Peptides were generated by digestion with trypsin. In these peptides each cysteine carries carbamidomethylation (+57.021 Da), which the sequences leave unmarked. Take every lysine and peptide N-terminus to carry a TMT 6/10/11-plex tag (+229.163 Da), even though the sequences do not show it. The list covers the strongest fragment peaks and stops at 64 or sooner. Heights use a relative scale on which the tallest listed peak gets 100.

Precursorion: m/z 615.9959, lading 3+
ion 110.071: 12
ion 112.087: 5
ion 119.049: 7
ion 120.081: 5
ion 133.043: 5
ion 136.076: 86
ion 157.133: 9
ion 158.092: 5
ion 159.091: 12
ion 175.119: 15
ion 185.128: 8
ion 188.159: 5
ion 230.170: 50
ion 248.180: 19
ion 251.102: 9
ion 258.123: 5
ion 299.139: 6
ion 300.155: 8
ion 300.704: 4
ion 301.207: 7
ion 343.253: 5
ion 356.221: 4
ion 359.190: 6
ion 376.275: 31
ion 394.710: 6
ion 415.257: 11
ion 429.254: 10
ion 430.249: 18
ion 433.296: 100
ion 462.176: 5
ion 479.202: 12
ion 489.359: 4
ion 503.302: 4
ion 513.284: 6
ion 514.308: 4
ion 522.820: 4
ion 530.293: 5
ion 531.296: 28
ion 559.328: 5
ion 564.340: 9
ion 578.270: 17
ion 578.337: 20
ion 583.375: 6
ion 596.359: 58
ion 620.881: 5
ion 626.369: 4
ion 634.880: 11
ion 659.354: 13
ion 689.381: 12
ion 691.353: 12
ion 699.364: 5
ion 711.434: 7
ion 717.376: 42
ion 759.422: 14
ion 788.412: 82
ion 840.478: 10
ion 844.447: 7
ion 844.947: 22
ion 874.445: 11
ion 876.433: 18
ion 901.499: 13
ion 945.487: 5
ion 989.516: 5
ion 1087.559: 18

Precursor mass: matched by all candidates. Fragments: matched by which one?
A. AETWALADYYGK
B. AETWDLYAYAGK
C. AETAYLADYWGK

A

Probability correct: 99%
Peak identities:
376.275	y1
433.296	y2
596.359	y3
759.422	y4
874.445	y5
945.487	y6
301.207	b1
430.249	b2
531.296	b3
717.376	b4
788.412	b5
901.499	b6
1087.559	b8
513.284	b3-18
699.364	b4-18
503.302	a3
689.381	a4
157.133	internal AL-28
185.128	internal AL
258.123	internal WA
300.155	internal LAD
136.076	immonium Y
159.091	immonium W
230.170	whole tag
Probably co-isolated: ITRQEIGQIVGCSR (3+, m/z 616.01): y1 175.119, y4 479.202, y5 578.270, y6 691.353, y8 876.433, y9 989.516